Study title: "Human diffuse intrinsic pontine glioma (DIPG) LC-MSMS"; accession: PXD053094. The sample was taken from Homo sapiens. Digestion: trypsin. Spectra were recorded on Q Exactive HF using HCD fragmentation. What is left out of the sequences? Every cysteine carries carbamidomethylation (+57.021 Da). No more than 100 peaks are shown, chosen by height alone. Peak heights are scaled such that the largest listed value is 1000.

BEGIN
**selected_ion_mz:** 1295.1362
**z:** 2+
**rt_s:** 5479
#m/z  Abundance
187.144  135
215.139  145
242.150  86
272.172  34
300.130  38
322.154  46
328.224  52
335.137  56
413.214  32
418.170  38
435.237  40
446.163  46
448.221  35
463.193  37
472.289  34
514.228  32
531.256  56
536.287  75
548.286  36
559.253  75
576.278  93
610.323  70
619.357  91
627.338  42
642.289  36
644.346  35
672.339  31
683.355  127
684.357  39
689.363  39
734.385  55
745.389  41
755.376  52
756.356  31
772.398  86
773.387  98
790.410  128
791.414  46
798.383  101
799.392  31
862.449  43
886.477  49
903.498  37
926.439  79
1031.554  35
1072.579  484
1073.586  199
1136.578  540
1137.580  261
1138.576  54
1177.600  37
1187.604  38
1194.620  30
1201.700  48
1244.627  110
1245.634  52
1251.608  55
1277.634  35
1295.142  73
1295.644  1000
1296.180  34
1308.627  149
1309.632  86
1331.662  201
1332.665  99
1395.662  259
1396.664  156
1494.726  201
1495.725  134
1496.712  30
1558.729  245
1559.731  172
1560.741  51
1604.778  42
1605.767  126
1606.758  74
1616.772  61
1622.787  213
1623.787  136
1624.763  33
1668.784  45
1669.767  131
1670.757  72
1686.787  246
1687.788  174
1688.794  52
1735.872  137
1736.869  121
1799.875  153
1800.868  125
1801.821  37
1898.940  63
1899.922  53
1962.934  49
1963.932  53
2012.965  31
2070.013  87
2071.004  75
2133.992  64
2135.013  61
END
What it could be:
* TILQGNYIQYSGDPLQDFTLM(+15.99)R (99%)
Chemical formula: C115H177N29O37S; Theoretical neutral mass: 2588.2581 Da; Mass error: -0.1 ppm; Matched intensity: 75%; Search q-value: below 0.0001; Precursor neutral mass: 2588.258 Da; Residues whose order the peaks leave open: G5-N6, P14-L15, M21-R22
Explained peaks: 187.144 is a2; 215.139 is b2; 242.150 is internal-LQ; 300.130 is internal-QGN; 322.154 is y2; 328.224 is b3; 335.137 is internal-GNY; 413.214 is internal-LQGN; 435.237 is y3; 448.221 is internal-GNYI; 463.193 is internal-QGNY; 472.289 is y4-CH4SO; 536.287 is y4; 610.323 is b6-NH3; 619.357 is y5-CH4SO; 627.338 is b6; 683.355 is y5; 684.357 is y5 iso1; 734.385 is y6-CH4SO; 772.398 is b7-H2O; 773.387 is b7-NH3; 790.410 is b7; 791.414 is b7 iso1; 798.383 is y6; 799.392 is y6 iso1; 862.449 is y7-CH4SO; 886.477 is b8-NH3; 903.498 is b8; 926.439 is y7; 1031.554 is b9; 1072.579 is y9-CH4SO; 1073.586 is y9-CH4SO iso1; 1136.578 is y9; 1137.580 is y9 iso1; 1138.576 is y9 iso2; 1177.600 is b10-NH3; 1187.604 is y10-CH4SO; 1194.620 is b10; 1244.627 is y21 2+; 1251.608 is y10; 1295.142 is parent 2+; 1308.627 is y11; 1309.632 is y11 iso1; 1331.662 is y12-CH4SO; 1332.665 is y12-CH4SO iso1; 1395.662 is y12; 1396.664 is y12 iso1; 1494.726 is y13-CH4SO; 1495.725 is y13-CH4SO iso1; 1558.729 is y13; 1559.731 is y13 iso1; 1560.741 is y13 iso2; 1622.787 is y14-CH4SO; 1623.787 is y14-CH4SO iso1; 1668.784 is y14-H2O; 1669.767 is y14-NH3; 1670.757 is y14-NH3 iso1; 1686.787 is y14; 1687.788 is y14 iso1; 1688.794 is y14 iso2; 1735.872 is y15-CH4SO; 1736.869 is y15-CH4SO iso1; 1799.875 is y15; 1800.868 is y15 iso1; 1898.940 is y16-CH4SO; 1962.934 is y16; 1963.932 is y16 iso1; 2012.965 is y17-CH4SO; 2133.992 is y18; 2135.013 is y18 iso1